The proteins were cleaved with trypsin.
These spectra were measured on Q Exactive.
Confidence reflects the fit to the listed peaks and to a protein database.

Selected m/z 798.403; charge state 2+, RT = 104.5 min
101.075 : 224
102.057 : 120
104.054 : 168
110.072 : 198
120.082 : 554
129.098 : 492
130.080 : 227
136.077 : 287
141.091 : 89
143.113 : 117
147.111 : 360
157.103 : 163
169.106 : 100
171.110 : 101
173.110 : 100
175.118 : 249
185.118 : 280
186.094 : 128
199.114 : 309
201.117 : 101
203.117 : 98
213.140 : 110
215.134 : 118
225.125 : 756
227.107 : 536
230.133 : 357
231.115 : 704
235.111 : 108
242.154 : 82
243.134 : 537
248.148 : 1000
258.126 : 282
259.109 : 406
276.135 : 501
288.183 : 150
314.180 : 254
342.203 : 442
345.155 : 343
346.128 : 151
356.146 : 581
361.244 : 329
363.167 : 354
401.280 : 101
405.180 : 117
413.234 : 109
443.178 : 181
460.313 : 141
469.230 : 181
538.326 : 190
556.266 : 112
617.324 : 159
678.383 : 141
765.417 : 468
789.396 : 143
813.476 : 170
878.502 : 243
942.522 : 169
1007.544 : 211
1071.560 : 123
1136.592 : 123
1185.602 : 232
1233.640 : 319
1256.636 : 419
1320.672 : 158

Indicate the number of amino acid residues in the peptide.
Residue count: 14.

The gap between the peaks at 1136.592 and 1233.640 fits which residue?
The match is proline (P): gap 97.048, residue mass 97.053.

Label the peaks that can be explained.
m/z 147.11: y1 +K
m/z 361.24: y3 +LT
m/z 460.31: y4 +V
m/z 678.38: y6 +SM
m/z 765.42: y7 +S
m/z 878.50: y8 +I
m/z 1007.54: y9 +E
m/z 1136.59: y10 +E
m/z 1233.64: y11 +P
m/z 617.32: y11^2
m/z 1320.67: y12 +S
m/z 276.14: b2 +QF
m/z 363.17: b3 +S
m/z 258.13: b2-H2O
m/z 259.11: b2-NH3
m/z 345.16: b3-H2O
m/z 789.40: precursor-H2O^2
m/z 356.15: int PEE
m/z 405.18: int SSMV
m/z 443.18: int SPEE
m/z 469.23: int PEEI
m/z 556.27: int PEEIS
m/z 104.05: imm M
m/z 120.08: imm F

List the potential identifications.
QFSPEEISSMVLTK
Confidence: secure